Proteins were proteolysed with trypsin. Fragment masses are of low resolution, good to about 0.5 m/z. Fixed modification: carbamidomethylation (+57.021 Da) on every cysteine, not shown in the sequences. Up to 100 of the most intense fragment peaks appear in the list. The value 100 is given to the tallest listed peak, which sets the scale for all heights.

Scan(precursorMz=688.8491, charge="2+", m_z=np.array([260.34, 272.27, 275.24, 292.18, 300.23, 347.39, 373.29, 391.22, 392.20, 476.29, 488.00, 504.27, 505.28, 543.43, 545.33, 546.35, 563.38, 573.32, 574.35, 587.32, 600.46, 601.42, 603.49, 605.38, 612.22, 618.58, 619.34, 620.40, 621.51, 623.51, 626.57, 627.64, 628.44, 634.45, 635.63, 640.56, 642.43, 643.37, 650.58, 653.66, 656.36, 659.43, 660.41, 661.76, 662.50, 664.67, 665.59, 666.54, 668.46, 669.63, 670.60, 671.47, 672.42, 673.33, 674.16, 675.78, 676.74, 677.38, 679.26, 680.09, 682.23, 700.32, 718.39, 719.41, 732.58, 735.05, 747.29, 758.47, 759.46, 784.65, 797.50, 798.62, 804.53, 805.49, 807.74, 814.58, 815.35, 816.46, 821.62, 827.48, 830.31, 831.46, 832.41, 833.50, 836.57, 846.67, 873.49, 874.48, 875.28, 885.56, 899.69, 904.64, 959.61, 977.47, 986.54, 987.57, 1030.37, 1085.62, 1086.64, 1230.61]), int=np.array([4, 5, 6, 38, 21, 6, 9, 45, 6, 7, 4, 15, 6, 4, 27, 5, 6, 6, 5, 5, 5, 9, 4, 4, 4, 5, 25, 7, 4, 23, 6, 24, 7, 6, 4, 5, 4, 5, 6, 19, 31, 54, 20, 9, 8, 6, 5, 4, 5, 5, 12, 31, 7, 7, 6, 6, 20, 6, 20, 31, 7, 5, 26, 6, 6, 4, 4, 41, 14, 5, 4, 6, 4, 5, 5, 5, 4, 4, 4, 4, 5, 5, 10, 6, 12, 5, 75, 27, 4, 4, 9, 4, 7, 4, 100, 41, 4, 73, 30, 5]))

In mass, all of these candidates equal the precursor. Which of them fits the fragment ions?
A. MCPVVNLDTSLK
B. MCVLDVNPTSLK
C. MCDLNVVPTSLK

MCVLDVNPTSLK, option B.

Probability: 0.99
Peak labels: y2 (260.34), b2 (292.18), y3 (347.39), b3-H2O (373.29), b3 (391.22), b3 isotope (392.20), a4 (476.29), b4 (504.27), b4 isotope (505.28), y5 (545.33), y5 isotope (546.35), b5-H2O (601.42), b5 (619.34), b5 isotope (620.40), y11^2+ (623.51), y6-NH3 (642.43), y6 (659.43), y6 isotope (660.41), precursor-H2O^2+ (680.09), b6-H2O (700.32), b6 (718.39), b6 isotope (719.41), y7 (758.47), y7 isotope (759.46), b7 (832.41), b7 isotope (833.50), y8 (873.49), y8 isotope (874.48), y9 (986.54), y9 isotope (987.57), y10 (1085.62), y10 isotope (1086.64), b11 (1230.61)